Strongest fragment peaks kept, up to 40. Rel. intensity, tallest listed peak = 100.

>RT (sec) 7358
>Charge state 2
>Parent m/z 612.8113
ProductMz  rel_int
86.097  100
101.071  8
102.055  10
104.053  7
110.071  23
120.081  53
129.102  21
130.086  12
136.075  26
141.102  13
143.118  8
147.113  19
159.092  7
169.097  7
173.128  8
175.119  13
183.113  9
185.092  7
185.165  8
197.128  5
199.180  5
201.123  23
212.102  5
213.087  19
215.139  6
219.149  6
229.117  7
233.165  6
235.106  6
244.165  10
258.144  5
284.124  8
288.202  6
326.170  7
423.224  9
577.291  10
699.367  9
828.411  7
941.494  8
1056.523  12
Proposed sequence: APDLEYLFEK - high, 99%
Backbone bonds with an ion: 7 of 9; From protein: Succinate dehydrogenase assembly factor 2, mitochondrial (Sdhaf2, Q8C6I2); Organism: Mus musculus; Precursor neutral mass: 1223.608 Da; Residues whose order the peaks leave open: Y6-L7, F8-E9
Assigned peaks: {"86.097": "immonium L/I", "102.055": "immonium E", "120.081": "immonium F", "129.102": "y1-H2O", "130.086": "y1-NH3", "136.075": "immonium Y", "141.102": "a2", "147.113": "y1", "169.097": "b2", "185.092": "PD-CO internal", "201.123": "DL-CO internal", "213.087": "PD internal", "229.117": "DL internal", "258.144": "y2-H2O", "284.124": "b3", "326.170": "PDL internal", "423.224": "y3", "577.291": "y9²⁺", "699.367": "y5", "828.411": "y6", "941.494": "y7", "1056.523": "y8"}

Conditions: Organism of origin: Mus musculus. Recorded for this sample: genotype: wild type. The proteins were cleaved with trypsin. Fragmentation: HCD; instrument: Q Exactive Plus.